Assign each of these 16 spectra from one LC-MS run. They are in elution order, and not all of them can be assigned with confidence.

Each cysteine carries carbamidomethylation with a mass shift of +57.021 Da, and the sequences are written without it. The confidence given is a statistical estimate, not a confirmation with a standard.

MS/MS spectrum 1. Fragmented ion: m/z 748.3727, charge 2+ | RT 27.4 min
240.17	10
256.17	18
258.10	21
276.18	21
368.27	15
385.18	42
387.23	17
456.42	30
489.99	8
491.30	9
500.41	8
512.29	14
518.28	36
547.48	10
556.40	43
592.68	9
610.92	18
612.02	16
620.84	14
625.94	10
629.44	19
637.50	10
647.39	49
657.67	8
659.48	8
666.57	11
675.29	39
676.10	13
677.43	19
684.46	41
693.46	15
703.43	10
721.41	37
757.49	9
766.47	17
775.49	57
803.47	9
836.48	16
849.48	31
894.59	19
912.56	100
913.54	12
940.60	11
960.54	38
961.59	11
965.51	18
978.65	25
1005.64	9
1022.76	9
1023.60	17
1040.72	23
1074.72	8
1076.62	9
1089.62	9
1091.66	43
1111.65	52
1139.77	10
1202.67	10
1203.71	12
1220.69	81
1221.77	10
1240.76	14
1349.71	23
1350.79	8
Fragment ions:
mz,ion
276.18,y2+
518.28,y4+
647.39,y5+
775.49,y6+
912.56,y7+
1040.72,y8+
1111.65,y9+
556.40,y9++
1240.76,y10+
620.84,y10++
677.43,y11++
256.17,b2+
385.18,b3+
456.42,b4+
721.41,b6+
849.48,b7+
978.65,b8+
489.99,b8++
1091.66,b9+
1220.69,b10+
610.92,b10++
1349.71,b11+
387.23,y3-H2O+
500.41,y4-H2O+
629.44,y5-H2O+
757.49,y6-H2O+
1023.60,y8-NH3+
368.27,b3-NH3+
703.43,b6-H2O+
960.54,b8-H2O+
1074.72,b9-NH3+
1202.67,b10-H2O+
1203.71,b10-NH3+
913.54,y7+ 13C
961.59,b8-H2O+ 13C
1221.77,b10+ 13C
1350.79,b11+ 13C
Shortlist: {"[+27.9949]-NLEAQHKELEEK": "high, 90%"}
PTMs: formylation on the N-terminus
Error: -0.4 ppm
Bond coverage: 11 of 11
Neutral mass: 1494.731 Da

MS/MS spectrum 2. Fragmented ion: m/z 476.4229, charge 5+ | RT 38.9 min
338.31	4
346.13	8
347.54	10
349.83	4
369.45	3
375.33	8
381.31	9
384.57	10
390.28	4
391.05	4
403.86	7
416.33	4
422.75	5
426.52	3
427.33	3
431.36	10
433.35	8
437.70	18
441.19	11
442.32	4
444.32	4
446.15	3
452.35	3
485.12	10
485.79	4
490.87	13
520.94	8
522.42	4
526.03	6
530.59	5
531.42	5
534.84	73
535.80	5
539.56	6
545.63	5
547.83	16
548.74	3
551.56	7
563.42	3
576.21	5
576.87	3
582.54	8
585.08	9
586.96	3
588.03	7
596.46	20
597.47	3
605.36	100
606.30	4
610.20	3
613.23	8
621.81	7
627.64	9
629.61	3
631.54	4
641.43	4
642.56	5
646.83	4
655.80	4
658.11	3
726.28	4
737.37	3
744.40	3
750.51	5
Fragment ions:
mz,ion
744.40,y5+
441.19,y6++
490.87,y7++
547.83,y8++
605.36,y9++
437.70,y10+++
613.23,b5+
534.84,b9++
Shortlist: {"THMQDLKDVTN[+0.9840]NVHYENYR": "moderate, 70%", "THMQDLKDVTNN[+0.9840]VHYENYR": "very low, 25%"}
Neutral mass: 2377.078 Da

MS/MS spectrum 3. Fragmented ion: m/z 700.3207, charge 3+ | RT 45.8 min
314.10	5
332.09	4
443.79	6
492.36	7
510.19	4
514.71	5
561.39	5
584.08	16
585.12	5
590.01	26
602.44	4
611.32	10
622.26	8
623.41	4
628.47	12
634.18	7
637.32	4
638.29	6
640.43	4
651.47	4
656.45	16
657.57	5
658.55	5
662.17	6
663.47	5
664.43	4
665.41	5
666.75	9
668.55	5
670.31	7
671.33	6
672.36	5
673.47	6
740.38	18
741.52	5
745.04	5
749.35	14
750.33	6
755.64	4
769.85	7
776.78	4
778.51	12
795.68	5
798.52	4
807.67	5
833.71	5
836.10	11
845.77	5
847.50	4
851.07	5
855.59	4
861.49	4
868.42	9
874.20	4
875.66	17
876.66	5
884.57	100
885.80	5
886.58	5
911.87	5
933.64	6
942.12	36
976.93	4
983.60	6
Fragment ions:
mz,ion
510.19,y4+
611.32,y5+
740.38,y6+
868.42,y7+
778.51,y13++
836.10,y14++
884.57,y15++
590.01,y15+++
942.12,y16++
628.47,y16+++
332.09,b3+
875.66,y15-H2O++
584.08,y15-H2O+++
741.52,y6+ 13C
Shortlist: {"DTDPDSKPFS[+27.9949]LQETYEAK": "moderate, 80%"}
Neutral mass: 2097.940 Da

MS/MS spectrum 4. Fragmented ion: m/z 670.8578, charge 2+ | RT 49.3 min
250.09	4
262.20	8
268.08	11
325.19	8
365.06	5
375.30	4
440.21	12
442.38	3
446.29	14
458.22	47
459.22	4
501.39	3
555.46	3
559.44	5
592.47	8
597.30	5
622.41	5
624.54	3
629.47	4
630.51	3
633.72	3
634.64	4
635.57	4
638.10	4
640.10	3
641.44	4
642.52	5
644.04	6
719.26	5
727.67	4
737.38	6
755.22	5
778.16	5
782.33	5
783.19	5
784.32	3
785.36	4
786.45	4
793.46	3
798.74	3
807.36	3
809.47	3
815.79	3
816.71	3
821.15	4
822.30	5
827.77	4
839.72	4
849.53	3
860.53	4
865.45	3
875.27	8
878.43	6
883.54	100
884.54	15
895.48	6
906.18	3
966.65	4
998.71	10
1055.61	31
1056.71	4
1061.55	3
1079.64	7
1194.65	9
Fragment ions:
mz,ion
262.20,y2+
375.30,y3+
446.29,y4+
559.44,y5+
883.54,y8+
998.71,y9+
1055.61,y10+
592.47,y11++
458.22,b4+
782.33,b7+
895.48,b8+
966.65,b9+
1079.64,b10+
1194.65,b11+
268.08,b2-H2O+
325.19,b3-H2O+
440.21,b4-H2O+
878.43,b8-NH3+
1061.55,b10-H2O+
459.22,b4+ 13C
884.54,y8+ 13C
1056.71,y10+ 13C
Shortlist: {"[+27.9949]-EKGDPLNIAIDK": "high, 85%"}
PTMs: formylation on the N-terminus
Error: +2.0 ppm
Bond coverage: 9 of 11
From protein: Catenin alpha-2 (Ctnna2, A0ABK0LFY4)
Location: 370-381
Neutral mass: 1339.701 Da

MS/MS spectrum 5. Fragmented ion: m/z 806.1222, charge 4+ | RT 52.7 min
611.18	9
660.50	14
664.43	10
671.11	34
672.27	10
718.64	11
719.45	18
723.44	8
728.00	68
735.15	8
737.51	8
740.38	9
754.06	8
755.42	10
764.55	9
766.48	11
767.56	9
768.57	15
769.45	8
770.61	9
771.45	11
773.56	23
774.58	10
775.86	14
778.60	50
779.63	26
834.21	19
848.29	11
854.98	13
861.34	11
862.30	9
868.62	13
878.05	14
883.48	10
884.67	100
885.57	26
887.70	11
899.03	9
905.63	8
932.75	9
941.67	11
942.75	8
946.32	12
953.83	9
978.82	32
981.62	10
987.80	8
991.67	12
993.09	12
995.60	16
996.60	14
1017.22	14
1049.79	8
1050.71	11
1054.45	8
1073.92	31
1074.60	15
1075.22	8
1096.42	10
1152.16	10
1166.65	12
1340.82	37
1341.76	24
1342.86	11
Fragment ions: no ion series assigned
Shortlist: unassigned
Neutral mass: 3220.460 Da

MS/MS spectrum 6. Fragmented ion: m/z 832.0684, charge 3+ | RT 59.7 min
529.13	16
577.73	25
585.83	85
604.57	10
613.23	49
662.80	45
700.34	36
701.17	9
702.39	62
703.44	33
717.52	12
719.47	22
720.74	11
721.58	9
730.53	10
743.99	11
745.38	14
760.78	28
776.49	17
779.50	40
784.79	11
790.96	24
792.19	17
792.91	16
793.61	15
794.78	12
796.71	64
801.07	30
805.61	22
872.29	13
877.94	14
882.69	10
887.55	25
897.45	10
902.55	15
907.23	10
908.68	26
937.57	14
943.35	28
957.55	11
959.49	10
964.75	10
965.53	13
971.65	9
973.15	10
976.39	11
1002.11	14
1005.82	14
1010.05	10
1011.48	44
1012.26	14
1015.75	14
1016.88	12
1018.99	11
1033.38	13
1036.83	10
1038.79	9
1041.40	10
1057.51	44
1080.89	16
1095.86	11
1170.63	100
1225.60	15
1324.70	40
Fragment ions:
mz,ion
702.39,y6+
887.55,y8+
1170.63,y10+
585.83,y10++
719.47,y13++
776.49,y14++
943.35,b9+
1057.51,b10+
577.73,b11++
1225.60,b12+
613.23,b12++
1324.70,b13+
662.80,b13++
703.44,y6+ 13C
Shortlist: {"[+27.9949]-RGNAGDCLANPAVPWGQGVEIER": "very low, 30%"}
Neutral mass: 2493.183 Da

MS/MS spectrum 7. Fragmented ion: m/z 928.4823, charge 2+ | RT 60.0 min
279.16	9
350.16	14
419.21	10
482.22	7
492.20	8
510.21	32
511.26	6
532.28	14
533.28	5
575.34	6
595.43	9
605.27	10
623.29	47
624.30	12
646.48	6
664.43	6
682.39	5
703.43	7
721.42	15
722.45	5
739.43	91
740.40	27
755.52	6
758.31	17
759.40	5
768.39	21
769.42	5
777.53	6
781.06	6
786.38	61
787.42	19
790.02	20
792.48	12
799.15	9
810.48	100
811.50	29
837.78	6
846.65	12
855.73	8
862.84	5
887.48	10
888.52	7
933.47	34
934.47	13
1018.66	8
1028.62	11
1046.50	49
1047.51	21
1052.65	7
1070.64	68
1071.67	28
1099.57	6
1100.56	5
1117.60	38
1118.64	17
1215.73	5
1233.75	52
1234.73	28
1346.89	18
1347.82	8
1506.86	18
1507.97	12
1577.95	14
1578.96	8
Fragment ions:
mz,ion
739.43,y7+
810.48,y8+
1070.64,y10+
1233.75,y11+
1346.89,y12+
1506.86,y13+
1577.95,y14+
279.16,b2+
350.16,b3+
510.21,b4+
623.29,b5+
786.38,b6+
933.47,b7+
1046.50,b8+
1117.60,b9+
755.52,b13++
799.15,b14++
721.42,y7-H2O+
792.48,y8-H2O+
1052.65,y10-H2O+
1215.73,y11-H2O+
492.20,b4-H2O+
605.27,b5-H2O+
768.39,b6-H2O+
1028.62,b8-H2O+
1099.57,b9-H2O+
482.22,a4+
595.43,a5+
758.31,a6+
511.26,b4+ 13C
624.30,b5+ 13C
740.40,y7+ 13C
787.42,b6+ 13C
811.50,y8+ 13C
934.47,b7+ 13C
1047.51,b8+ 13C
1071.67,y10+ 13C
1118.64,b9+ 13C
1234.73,y11+ 13C
1347.82,y12+ 13C
1507.97,y13+ 13C
1578.96,y14+ 13C
Shortlist: {"[+27.9949]-IHACLYFIAPTGHSLK": "high, 85%"}
PTMs: formylation on the N-terminus
Error: +2.7 ppm
Bond coverage: 10 of 15
Neutral mass: 1854.950 Da

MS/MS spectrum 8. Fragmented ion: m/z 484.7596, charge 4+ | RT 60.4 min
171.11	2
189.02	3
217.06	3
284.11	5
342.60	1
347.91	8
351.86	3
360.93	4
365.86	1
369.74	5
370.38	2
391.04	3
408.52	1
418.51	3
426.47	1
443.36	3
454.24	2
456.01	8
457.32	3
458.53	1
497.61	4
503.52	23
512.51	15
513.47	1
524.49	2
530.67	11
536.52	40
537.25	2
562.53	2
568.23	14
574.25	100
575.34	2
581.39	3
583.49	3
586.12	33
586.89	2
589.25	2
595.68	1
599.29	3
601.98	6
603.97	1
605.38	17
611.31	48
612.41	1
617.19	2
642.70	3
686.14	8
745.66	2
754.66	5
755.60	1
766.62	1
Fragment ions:
mz,ion
581.39,y4+
512.51,y8++
586.12,y9++
686.14,y11++
754.66,y12++
536.52,y13+++
574.25,y14+++
217.06,b2+
457.32,b8++
568.23,y14-H2O+++
189.02,a2+
503.52,y12+++ or y8-H2O++
530.67,y13-H2O+++ or y13-NH3+++
Shortlist: {"[+27.9949]-STLVHSLFLTDLYKDR": "low, 40%", "S[+27.9949]TLVHSLFLTDLYKDR": "very low, 15%", "ST[+27.9949]LVHSLFLTDLYKDR": "very low, 10%", "STLVHS[+27.9949]LFLTDLYKDR": "very low, 10%"}
Neutral mass: 1935.009 Da

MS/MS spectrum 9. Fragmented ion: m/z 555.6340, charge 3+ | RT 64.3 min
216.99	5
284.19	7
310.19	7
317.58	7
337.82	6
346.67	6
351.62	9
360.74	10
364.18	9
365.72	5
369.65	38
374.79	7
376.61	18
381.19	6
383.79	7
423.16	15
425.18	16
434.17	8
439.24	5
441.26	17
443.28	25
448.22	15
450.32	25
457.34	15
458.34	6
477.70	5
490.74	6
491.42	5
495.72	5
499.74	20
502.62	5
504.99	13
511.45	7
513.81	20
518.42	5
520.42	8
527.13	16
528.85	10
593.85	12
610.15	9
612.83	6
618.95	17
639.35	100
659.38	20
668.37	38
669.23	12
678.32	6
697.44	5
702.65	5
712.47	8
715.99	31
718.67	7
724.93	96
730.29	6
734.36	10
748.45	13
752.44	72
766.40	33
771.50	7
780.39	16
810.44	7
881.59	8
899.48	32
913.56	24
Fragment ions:
mz,ion
310.19,y2+
423.16,y3+
639.35,y5+
752.44,y6+
899.48,y7+
450.32,y7++
618.95,y10++
668.37,y11++
724.93,y12++
216.99,b2+
766.40,b7+
383.79,b7++
913.56,b8+
457.34,b8++
513.81,b9++
678.32,b12++
441.26,y7-H2O++
659.38,y11-H2O++
715.99,y12-H2O++
748.45,b7-H2O+
448.22,b8-H2O++
504.99,b9-H2O++
612.83,b11-H2O++
Shortlist: {"S[+27.9949]TLVHSLFLTDLYK": "low, 40%", "ST[+27.9949]LVHSLFLTDLYK": "very low, 30%", "[+27.9949]-STLVHSLFLTDLYK": "very low, 15%"}
Neutral mass: 1663.880 Da

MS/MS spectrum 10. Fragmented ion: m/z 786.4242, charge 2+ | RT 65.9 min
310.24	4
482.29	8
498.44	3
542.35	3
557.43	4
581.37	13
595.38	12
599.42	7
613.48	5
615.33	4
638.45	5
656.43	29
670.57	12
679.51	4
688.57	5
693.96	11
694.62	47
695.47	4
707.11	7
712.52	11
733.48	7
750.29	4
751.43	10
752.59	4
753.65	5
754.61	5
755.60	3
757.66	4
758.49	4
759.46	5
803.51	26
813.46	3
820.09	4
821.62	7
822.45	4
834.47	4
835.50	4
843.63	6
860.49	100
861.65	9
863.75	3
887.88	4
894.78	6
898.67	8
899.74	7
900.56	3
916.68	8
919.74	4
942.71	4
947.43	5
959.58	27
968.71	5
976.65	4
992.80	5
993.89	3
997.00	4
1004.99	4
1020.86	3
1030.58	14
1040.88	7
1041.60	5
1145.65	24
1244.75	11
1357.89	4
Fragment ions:
mz,ion
599.42,y5+
656.43,y6+
803.51,y7+
860.49,y8+
959.58,y9+
1030.58,y10+
1145.65,y11+
1244.75,y12+
1357.89,y13+
679.51,y13++
542.35,b5+
613.48,b6+
712.52,b7+
916.68,b9+
581.37,y5-H2O+
638.45,y6-H2O+
670.57,y13-H2O++
310.24,b3-H2O+
595.38,b6-H2O+
694.62,b7-H2O+
751.43,b8-H2O+
898.67,b9-H2O+
695.47,b7-H2O+ 13C
752.59,b8-H2O+ 13C
861.65,y8+ 13C
Shortlist: {"LTIVDAVGFGD[-18.0106]QINK": "high, 85%"}
PTMs: dehydration on D11
Error: -1.1 ppm
Bond coverage: 9 of 14
From protein: Septin-8 (Septin8, B0BNF1)
Location: 99-113
Neutral mass: 1570.834 Da

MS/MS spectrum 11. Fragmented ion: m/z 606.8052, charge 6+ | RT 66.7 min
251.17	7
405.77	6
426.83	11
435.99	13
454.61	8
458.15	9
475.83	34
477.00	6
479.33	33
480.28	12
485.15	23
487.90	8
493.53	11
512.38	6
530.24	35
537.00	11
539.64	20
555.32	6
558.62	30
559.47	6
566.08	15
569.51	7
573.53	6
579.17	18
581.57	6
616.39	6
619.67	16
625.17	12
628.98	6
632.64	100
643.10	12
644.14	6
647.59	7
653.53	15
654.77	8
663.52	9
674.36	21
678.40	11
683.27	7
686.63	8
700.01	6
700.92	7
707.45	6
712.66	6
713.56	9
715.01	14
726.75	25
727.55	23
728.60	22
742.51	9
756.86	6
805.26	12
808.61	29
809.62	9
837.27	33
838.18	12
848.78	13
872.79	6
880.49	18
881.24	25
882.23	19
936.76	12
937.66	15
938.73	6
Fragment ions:
mz,ion
512.38,y4+
726.75,y6+
936.76,y8+
686.63,y12++
837.27,y15++
558.62,y15+++
674.36,y18+++
479.33,b4+
848.78,b7+
493.53,b8++
573.53,b9++
653.53,b10++
808.61,b12++
480.28,b4+ 13C
Shortlist: {"HIIDNRVHCCFYFISPFGHGLKPLDVAFM[+15.9949]K picked at isotope +1": "high, 95%"}
PTMs: oxidation on M29
Bond coverage: 11 of 29
Neutral mass: 3634.788 Da (M+1 peak)

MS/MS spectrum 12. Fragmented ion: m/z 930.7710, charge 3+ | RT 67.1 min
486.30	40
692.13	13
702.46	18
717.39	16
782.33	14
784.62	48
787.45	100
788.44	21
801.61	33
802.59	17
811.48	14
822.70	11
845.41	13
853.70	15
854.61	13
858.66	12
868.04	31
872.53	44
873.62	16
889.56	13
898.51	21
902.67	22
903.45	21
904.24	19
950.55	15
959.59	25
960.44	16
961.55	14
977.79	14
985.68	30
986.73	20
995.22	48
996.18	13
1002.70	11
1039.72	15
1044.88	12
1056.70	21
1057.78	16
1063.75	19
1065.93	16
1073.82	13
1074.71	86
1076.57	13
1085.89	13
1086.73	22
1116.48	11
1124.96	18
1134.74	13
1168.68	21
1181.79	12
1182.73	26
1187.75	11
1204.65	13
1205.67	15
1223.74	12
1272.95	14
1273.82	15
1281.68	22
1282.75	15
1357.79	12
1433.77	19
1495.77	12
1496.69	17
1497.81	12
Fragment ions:
mz,ion
486.30,y4+
801.61,y6+
1076.57,y8+
1205.67,y9+
1433.77,y11+
1074.71,y18++
1182.73,y20++
1357.79,b13+
995.22,b18++
784.62,b15-H2O++
802.59,y6+ 13C
Shortlist: {"LTVIDTPGFGDQINNEN[+0.9840]CWEPIEK": "low, 45%", "LTVIDTPGFGDQINN[+0.9840]ENCWEPIEK": "very low, 20%", "LTVIDTPGFGDQIN[+0.9840]NENCWEPIEK": "very low, 20%"}
Neutral mass: 2789.291 Da

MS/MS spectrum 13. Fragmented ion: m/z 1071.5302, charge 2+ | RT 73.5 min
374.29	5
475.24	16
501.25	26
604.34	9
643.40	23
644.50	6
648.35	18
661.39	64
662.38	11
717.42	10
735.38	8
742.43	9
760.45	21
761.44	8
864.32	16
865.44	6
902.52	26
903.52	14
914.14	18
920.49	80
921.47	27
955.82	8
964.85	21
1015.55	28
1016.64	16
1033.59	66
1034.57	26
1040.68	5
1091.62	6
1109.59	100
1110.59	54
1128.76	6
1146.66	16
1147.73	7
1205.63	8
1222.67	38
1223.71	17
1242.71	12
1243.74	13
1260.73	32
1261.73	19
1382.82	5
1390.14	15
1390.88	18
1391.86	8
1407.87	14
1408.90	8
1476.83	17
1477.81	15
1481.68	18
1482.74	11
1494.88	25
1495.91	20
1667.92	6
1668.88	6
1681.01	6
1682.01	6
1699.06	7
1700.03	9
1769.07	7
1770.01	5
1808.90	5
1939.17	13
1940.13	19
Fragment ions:
mz,ion
374.29,y4+
475.24,y5+
604.34,y6+
661.39,y7+
760.45,y8+
920.49,y9+
1033.59,y10+
1146.66,y11+
1260.73,y12+
1407.87,y13+
1494.88,y14+
1699.06,y16+
914.14,y17++
964.85,y18++
501.25,b5+
648.35,b6+
735.38,b7+
1109.59,b10+
1222.67,b11+
1382.82,b12+
1481.68,b13+
1667.92,b15+
643.40,y7-H2O+
742.43,y8-H2O+
902.52,y9-H2O+
1015.55,y10-H2O+
1128.76,y11-H2O+
1242.71,y12-H2O+
1243.74,y12-NH3+
1476.83,y14-H2O+
1681.01,y16-H2O+
717.42,b7-H2O+
864.32,b8-H2O+
1091.62,b10-H2O+
1205.63,b11-NH3+
644.50,y7-H2O+ 13C
662.38,y7+ 13C
761.44,y8+ 13C
921.47,y9+ 13C
1016.64,y10-H2O+ 13C
1034.57,y10+ 13C
1110.59,b10+ 13C
1147.73,y11+ 13C
1223.71,b11+ 13C
1261.73,y12+ 13C
1408.90,y13+ 13C
1482.74,b13+ 13C
1495.91,y14+ 13C
1668.88,b15+ 13C
1682.01,y16-H2O+ 13C
1700.03,y16+ 13C
Shortlist: {"[+27.9949]-SVTQGFSFNILCVGETGIGK": "high, 85%"}
PTMs: formylation on the N-terminus
Error: -0.2 ppm
Bond coverage: 15 of 19
From protein: Septin-8 (Septin8, B0BNF1)
Location: 38-57
Neutral mass: 2141.046 Da

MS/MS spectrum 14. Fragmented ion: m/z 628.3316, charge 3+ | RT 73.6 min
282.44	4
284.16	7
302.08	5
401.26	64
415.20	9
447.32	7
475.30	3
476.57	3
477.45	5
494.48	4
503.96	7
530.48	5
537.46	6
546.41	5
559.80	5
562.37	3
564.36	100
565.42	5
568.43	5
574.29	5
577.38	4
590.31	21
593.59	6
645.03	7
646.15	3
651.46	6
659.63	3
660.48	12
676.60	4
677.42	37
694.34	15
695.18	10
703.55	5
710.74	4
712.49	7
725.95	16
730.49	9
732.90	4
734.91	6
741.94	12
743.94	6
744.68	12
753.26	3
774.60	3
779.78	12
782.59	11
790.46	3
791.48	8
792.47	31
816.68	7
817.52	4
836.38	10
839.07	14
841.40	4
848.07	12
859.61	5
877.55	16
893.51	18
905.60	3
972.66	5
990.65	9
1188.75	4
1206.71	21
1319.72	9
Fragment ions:
mz,ion
401.26,y3+
564.36,y4+
677.42,y5+
792.47,y6+
893.51,y7+
447.32,y7++
503.96,y8++
577.38,y9++
734.91,y12++
791.48,y13++
848.07,y14++
415.20,b4+
530.48,b5+
730.49,b7+
877.55,b8+
990.65,b9+
1206.71,b11+
1319.72,b12+
741.94,b13++
790.46,b14++
725.95,y12-H2O++
782.59,y13-H2O++
839.07,y14-H2O++
284.16,b3-H2O+
712.49,b7-H2O+
859.61,b8-H2O+
972.66,b9-H2O+
537.46,b10-H2O++
1188.75,b11-H2O+
651.46,b12-H2O++
660.48,b12++ or y5-NH3+
565.42,y4+ 13C
Shortlist: {"STLIN[+0.9840]SLFLTDLYPER": "very high, 98%"}
PTMs: deamidation on N5
Error: +0.3 ppm
Bond coverage: 12 of 15
Neutral mass: 1881.973 Da

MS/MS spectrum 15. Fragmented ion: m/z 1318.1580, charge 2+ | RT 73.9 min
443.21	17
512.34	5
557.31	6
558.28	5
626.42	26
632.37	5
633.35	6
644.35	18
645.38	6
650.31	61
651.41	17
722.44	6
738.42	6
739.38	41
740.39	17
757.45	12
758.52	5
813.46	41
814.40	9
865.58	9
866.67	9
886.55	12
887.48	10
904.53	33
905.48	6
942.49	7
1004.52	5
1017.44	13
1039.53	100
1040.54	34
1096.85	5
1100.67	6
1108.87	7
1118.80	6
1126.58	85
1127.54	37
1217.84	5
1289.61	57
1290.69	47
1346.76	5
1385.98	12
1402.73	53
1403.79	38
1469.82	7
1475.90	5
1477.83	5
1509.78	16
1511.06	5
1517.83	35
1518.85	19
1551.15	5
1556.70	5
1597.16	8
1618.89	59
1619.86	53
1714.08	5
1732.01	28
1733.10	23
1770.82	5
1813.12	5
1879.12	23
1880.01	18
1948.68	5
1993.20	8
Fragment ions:
mz,ion
650.31,y6+
813.46,y7+
942.49,y8+
1039.53,y9+
1126.58,y10+
1289.61,y11+
1402.73,y12+
1517.83,y13+
1618.89,y14+
1732.01,y15+
1879.12,y16+
443.21,b4+
557.31,b5+
644.35,b6+
757.45,b7+
904.53,b8+
1017.44,b9+
1118.80,b10+
1346.76,b12+
1509.78,b13+
632.37,y6-H2O+
633.35,y6-NH3+
626.42,b6-H2O+
739.38,b7-H2O+
886.55,b8-H2O+
1100.67,b10-H2O+
651.41,y6+ 13C
758.52,b7+ 13C
814.40,y7+ 13C
905.48,b8+ 13C
1040.54,y9+ 13C
1127.54,y10+ 13C
1290.69,y11+ 13C
1403.79,y12+ 13C
1518.85,y13+ 13C
1619.86,y14+ 13C
1733.10,y15+ 13C
1880.01,y16+ 13C
Shortlist: {"[+27.9949]-STLINSLFLTDLYSPEYPGPSHR": "low, 55%", "S[+27.9949]TLINSLFLTDLYSPEYPGPSHR": "very low, 15%", "ST[+27.9949]LINSLFLTDLYSPEYPGPSHR": "very low, 10%"}
Neutral mass: 2634.301 Da

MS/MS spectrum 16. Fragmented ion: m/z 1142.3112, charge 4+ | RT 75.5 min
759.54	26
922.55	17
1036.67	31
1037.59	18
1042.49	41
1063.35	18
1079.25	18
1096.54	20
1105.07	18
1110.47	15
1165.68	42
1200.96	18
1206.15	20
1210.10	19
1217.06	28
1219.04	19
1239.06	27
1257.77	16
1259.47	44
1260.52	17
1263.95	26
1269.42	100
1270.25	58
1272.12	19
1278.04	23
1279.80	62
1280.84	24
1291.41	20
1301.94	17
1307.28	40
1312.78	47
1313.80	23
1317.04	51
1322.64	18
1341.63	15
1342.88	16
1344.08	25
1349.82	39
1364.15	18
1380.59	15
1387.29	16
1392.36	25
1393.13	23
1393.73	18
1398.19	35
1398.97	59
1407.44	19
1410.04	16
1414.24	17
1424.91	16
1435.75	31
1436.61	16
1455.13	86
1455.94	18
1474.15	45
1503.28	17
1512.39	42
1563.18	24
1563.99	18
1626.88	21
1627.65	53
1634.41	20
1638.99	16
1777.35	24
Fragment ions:
mz,ion
759.54,y6+
922.55,y7+
1036.67,y8+
1165.68,y9+
1312.78,y10+
1380.59,y35+++
1105.07,b20++
1317.04,b24++
1398.97,b25++
1455.13,b26++
1627.65,b29++
1474.15,b38+++
1037.59,y8+ 13C
1313.80,y10+ 13C
Shortlist: {"LTIVDAVGFGDQIN[+0.9840]KDDSYRPIVDYIDTQFENYLQEELK picked at isotope +1": "moderate, 70%", "LTIVDAVGFGDQ[+0.9840]INKDDSYRPIVDYIDTQFENYLQEELK picked at isotope +1": "very low, 20%"}
From protein: Septin-8 (Septin8, B0BNF1)
Location: 99-137
Neutral mass: 4565.216 Da (M+1 peak)

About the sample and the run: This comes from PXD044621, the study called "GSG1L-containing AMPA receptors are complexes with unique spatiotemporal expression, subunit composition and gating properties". Taxon: Rattus norvegicus. Conditions of this sample: material: brain membranes; extract: affinity purified protein complexes, in-gel tryptic digest. The digestion used trypsin. Mass spectrometer used: LTQ Orbitrap Elite. Fragment masses are of low resolution, good to about 0.5 m/z.